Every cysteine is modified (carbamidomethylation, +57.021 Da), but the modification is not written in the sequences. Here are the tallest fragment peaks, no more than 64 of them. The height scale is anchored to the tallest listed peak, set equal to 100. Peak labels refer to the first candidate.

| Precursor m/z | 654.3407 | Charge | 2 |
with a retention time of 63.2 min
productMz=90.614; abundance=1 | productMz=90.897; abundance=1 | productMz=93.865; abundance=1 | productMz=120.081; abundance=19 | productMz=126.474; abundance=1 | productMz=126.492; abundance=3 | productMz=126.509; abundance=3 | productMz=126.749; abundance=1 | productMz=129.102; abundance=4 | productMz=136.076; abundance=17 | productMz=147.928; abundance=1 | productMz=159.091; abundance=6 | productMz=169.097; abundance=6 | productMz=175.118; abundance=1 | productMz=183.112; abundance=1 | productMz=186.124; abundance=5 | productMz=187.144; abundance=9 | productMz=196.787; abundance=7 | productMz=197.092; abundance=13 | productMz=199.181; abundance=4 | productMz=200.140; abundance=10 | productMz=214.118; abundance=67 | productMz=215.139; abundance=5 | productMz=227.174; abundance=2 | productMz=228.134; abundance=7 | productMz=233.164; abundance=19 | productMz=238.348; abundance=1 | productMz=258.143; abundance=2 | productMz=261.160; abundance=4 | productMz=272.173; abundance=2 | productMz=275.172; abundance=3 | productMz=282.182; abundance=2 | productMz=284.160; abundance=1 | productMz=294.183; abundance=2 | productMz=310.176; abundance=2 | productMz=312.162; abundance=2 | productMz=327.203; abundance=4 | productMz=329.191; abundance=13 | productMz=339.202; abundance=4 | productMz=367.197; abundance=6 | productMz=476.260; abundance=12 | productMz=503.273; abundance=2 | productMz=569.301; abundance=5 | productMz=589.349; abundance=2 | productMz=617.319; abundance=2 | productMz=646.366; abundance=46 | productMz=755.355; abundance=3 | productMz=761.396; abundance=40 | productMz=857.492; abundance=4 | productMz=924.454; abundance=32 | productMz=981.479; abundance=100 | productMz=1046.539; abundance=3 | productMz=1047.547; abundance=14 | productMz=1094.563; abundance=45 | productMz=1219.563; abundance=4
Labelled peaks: 175.118 y1 +R | 272.173 y2 +P | 329.191 y3 +G | 476.260 y4 +F | 589.349 y5 +L | 646.366 y6 +G | 761.396 y7 +D | 924.454 y8 +Y | 981.479 y9 +G | 1094.563 y10 +L | 214.118 b2 +VN | 327.203 b3 +L | 312.162 y3-NH3 | 197.092 b2-NH3 | 310.176 b3-NH3 | 367.197 b4-NH3 | 186.124 a2 | 200.140 NL-CO internal | 228.134 NL internal | 233.164 LF-CO internal | 261.160 LF internal | 120.081 immonium F | 136.076 immonium Y
Sequences that fit:
1. VNLGYDGLFGPR - 99%
Precursor mass error: -0.1 ppm
Explained intensity: 81%
Bond coverage: 10 of 11
Source protein: Protein PBN1 (SMACR_08100, A0A8S8ZMP2)
Location: 445-456
Precursor neutral mass: 1306.667 Da

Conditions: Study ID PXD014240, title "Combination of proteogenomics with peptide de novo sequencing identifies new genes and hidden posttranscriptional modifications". Taxon: Sordaria macrospora. Sample details: strain: R19027 (wild type); genotype: wild type; genome: PRJNA391581; material: mycelium; time: 7 days; medium: BMM liquid medium; method: trypsin digestion, pH 8. Cleavage enzyme: trypsin.